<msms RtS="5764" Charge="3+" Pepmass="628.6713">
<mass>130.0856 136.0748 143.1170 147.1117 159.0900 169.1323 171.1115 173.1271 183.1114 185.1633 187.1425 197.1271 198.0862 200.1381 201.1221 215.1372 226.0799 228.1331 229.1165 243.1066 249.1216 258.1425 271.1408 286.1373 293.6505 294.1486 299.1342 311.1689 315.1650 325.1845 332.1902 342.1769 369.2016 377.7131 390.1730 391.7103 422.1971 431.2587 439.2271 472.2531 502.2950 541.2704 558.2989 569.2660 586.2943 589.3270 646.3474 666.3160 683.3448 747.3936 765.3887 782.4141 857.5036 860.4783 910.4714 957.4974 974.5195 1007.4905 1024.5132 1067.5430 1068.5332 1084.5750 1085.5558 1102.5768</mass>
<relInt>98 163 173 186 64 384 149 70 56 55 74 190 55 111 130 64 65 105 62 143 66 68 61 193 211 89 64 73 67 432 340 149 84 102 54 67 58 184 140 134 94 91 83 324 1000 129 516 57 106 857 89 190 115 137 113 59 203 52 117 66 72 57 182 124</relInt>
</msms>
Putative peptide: PVQFNPVQNLTGSAVGQK (prob. 99%)
Mods: none
Formula: C83H134N24O26
Share of listed intensity explained: 79%
Backbone bonds with an ion: 15 of 17
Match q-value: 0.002
Measured neutral mass: 1882.992 Da
Termini: one end was not made by the enzyme
Fragment matches:
  130.0856 y1-NH3
  143.1170 AV-CO internal
  147.1117 y1
  169.1323 a2
  171.1115 AV internal
  187.1425 LT-CO internal
  197.1271 b2
  200.1381 VQ-CO internal
  215.1372 LT internal
  228.1331 VQ internal
  243.1066 QN internal
  258.1425 y2-NH3
  311.1689 NPV internal
  315.1650 y3-NH3
  325.1845 b3
  332.1902 y3
  342.1769 VQN internal
  390.1730 QFN internal
  431.2587 y4
  439.2271 NPVQ internal
  472.2531 b4
  502.2950 y5
  558.2989 a5
  569.2660 b5-NH3
  586.2943 b5
  589.3270 y6
  646.3474 y7
  666.3160 b6-NH3
  683.3448 b6
  747.3936 y8
  765.3887 b7-NH3
  782.4141 b7
  860.4783 y9
  910.4714 b8
  957.4974 y10-NH3
  974.5195 y10
  1007.4905 b9-NH3
  1024.5132 b9
  1084.5750 y11-H2O
  1085.5558 y11-NH3
  1102.5768 y11

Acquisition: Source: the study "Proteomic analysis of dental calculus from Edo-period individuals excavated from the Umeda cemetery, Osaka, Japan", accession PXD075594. The proteins were cleaved with trypsin. How were the spectra acquired? On Q Exactive Plus, using HCD.